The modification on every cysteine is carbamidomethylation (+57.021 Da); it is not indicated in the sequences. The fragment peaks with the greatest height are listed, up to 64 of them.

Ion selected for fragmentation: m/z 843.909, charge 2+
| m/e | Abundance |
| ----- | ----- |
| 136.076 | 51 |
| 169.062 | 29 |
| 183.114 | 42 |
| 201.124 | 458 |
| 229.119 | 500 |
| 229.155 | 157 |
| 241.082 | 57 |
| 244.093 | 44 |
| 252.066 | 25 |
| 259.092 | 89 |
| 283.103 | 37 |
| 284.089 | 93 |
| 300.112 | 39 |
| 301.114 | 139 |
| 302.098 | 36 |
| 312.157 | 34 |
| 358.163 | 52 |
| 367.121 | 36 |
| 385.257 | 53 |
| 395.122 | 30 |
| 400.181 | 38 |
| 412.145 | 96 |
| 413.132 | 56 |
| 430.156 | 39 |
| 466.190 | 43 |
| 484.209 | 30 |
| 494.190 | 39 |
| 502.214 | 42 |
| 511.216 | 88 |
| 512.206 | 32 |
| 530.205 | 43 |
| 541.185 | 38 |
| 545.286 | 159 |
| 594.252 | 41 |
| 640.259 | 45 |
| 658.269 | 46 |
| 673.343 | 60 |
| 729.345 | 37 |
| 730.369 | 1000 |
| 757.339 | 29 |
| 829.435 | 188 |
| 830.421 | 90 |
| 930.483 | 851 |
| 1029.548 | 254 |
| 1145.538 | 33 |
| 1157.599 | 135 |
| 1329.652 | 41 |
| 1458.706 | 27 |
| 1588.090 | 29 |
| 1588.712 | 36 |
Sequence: VEEGDQVTVGQCRPL
Posterior probability: 99%
Alternative assignments: none close
Mods: only the fixed ones
Molecular formula: C69H115N21O26S
Calculated mass: 1685.8043 Da
Explained intensity: 83%
Backbone bonds with an ion: 11 of 14
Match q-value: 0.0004
Species: Sordaria macrospora
Measured neutral mass: 1685.803 Da
Peptide ends: one end was not made by the enzyme
Order not fixed by the main ion series: V1-E2, G4-D5, P14-L15
Matched peaks: a2 = 201.124; b2 = 229.119; y2 = 229.155; internal EE-H2O = 241.082; internal DQ = 244.093; internal EE = 259.092; internal EGD-H2O = 284.089; internal GDQ = 301.114; internal EGD = 302.098; b3 = 358.163; y3 = 385.257; internal GDQV = 400.181; internal EGDQ = 430.156; a5 = 502.214; b5-H2O = 512.206; b5 = 530.205; y4 = 545.286; b6-H2O = 640.259; b6 = 658.269; y5 = 673.343; a7 = 729.345; y6 = 730.369; b7 = 757.339; y7 = 829.435; y8 = 930.483; y9 = 1029.548; y10 = 1157.599; y12 = 1329.652; y13 = 1458.706

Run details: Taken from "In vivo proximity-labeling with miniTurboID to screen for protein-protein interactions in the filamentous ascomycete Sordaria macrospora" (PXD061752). The sample originates from Sordaria macrospora. Experimental condition: material: mycelium, biotin affinity-enriched proteins; medium: Biomalt maize medium. The proteins underwent trypsin digestion. The instrument used was Q Exactive HF. Peaks come from MaxQuant's processed lists, in which most multiply charged fragments are given as 1+.